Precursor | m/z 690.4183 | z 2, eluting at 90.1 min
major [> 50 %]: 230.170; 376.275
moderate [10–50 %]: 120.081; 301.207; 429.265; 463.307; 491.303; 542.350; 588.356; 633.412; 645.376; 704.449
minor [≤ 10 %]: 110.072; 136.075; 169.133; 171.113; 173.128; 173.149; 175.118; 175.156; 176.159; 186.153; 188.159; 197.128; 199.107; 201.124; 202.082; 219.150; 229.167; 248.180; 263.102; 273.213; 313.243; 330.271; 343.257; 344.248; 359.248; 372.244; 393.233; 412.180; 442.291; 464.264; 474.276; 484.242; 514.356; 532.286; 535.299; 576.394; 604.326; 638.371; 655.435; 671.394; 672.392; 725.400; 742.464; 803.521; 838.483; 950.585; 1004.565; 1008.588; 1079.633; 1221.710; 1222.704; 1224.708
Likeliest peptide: [+229.1629]-AAGILSFDK[+229.1629] (confidence 99%)
PTMs: a TMT 6/10/11-plex tag on the N-terminus and a TMT 6/10/11-plex tag on K9
Chemical formula: C58[13C]8H108N12[15N]2O17
Theoretical neutral mass: 1378.8226 Da
Intensity explained: 58%
Backbone bonds with an ion: 8 of 8
Observed mass: 1378.822 Da
Stretches of unproven order: none
Fragment matches:
| m/z | ion |
|---|---|
| 120.081 | imm(F) |
| 230.170 | intact tag |
| 273.213 | a1 |
| 301.207 | b1 |
| 344.248 | a2 |
| 359.248 | y1-NH3 |
| 372.244 | b2 |
| 376.275 | y1 |
| 429.265 | b3 |
| 474.276 | y2-NH3 |
| 491.303 | y2 |
| 514.356 | a4 |
| 542.350 | b4 |
| 638.371 | y3 |
| 655.435 | b5 |
| 725.400 | y4 |
| 742.464 | b6 |
| 838.483 | y5 |
| 1004.565 | b8 |
| 1008.588 | y7 |
| 1079.633 | y8 |

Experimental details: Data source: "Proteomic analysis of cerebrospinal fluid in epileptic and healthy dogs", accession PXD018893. Taxon: Canis lupus familiaris. Cerebrospinal fluid proteomes of healthy dogs, dogs with idiopathic epilepsy with or without antiepileptic medication, and dogs with seizures due to structural brain abnormalities were compared. Individual samples were TMT-labelled and multiplexed with a pooled internal standard. Sample details: material: cerebrospinal fluid. Enzyme: trypsin. The measurements were made on Q Exactive Plus.